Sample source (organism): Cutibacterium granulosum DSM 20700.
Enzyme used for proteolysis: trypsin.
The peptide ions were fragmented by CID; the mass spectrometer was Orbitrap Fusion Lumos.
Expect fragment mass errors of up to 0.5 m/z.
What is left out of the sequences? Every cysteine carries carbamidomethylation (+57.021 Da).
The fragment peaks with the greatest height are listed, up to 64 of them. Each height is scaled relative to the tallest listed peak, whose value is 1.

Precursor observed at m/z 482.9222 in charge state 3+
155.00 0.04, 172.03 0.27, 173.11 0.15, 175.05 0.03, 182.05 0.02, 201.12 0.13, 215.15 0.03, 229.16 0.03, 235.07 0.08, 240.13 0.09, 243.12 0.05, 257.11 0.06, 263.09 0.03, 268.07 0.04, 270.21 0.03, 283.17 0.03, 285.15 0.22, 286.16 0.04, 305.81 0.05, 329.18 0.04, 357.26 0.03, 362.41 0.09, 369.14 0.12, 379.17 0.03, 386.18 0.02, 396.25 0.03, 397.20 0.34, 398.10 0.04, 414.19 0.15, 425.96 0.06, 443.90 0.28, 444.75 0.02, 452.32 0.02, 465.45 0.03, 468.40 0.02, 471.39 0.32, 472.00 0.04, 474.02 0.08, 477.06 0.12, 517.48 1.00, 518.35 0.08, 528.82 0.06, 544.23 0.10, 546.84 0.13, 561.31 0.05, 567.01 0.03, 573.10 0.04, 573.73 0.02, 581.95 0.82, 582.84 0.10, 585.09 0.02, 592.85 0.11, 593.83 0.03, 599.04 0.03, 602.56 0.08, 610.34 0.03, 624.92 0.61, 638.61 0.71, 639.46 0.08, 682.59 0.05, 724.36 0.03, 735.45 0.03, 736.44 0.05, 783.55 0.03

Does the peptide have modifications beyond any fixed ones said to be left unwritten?
No modifications to list.

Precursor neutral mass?
Take the m/z, subtract 1.00728, multiply what remains by 3, and you get 1445.745 Da.

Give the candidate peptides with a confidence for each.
{"GNLEFYLAHAGVR": "very strong, 99%"}

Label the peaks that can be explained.
b2 (172.03) | y1 (175.05) | b3 (285.15) | y6²⁺ (305.81) | y7²⁺ (362.41) | b4-NH3 (397.20) | b4-NH3 M+1 (398.10) | b4 (414.19) | y8²⁺ (443.90) | p-H2O³⁺ (477.06) | y9²⁺ (517.48) | b5-NH3 (544.23) | b5 (561.31) | y10²⁺ (581.95) | y6 (610.34) | y11²⁺ (638.61) | b6 (724.36)